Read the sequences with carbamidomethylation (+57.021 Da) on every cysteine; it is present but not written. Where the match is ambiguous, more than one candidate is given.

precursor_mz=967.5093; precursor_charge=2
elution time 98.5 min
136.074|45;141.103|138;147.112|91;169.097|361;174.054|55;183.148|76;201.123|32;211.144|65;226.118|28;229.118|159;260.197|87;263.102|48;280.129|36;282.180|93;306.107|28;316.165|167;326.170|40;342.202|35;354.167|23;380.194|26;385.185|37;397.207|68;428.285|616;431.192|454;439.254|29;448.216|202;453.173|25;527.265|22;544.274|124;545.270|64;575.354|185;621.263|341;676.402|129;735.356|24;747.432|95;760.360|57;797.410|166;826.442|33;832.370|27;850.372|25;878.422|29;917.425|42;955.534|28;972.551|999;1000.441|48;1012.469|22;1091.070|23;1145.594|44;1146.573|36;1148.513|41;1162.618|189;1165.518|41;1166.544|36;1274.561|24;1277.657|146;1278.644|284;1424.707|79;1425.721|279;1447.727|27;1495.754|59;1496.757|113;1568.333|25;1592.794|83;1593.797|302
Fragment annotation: y1 at 147.11, y2 at 260.20, y4 at 428.29, y5 at 575.35, y6 at 676.40, y7 at 747.43, y9 at 972.55, y10 at 1162.62, y11 at 1277.66, y12 at 1424.71, y13 at 1495.75, y14 at 1592.79, b2 at 229.12, b3 at 342.20, b4 at 439.25, y10-NH3 at 1145.59, a2 at 201.12, int(PA-CO) at 141.10, int(PA) at 169.10, int(IP-CO) at 183.15, int(IP) at 211.14, int(PQ) at 226.12, int(FD) at 263.10, int(IPA) at 282.18, int(DW[+3.9949]) at 306.11, int(PAF) at 316.17, int(DIP) at 326.17, int(DIPA) at 397.21, int(PAFD) at 431.19, int(QATF) at 448.22, int(FDW[+3.9949]) at 453.17, int(PQATF) at 545.27, int(PAFDW[+3.9949]) at 621.26
Call: LDIPAFDW[+3.9949]PQATFPALK
Confidence: good, 90%
Lower-ranked matches: none
PTMs: oxidation to kynurenine on W8 | Theoretical neutral mass: 1932.9986 Da | Precursor error: +2.8 ppm | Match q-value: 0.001 | Species: Sordaria macrospora

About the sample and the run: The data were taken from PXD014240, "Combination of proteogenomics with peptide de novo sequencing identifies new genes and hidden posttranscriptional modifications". The sample material stems from Sordaria macrospora. Recorded for this sample: strain: R19027 (wild type); genotype: wild type; genome: PRJNA391581; material: mycelium; time: 7 days; medium: BMM liquid medium; method: trypsin digestion, pH 8. Cleaved with trypsin.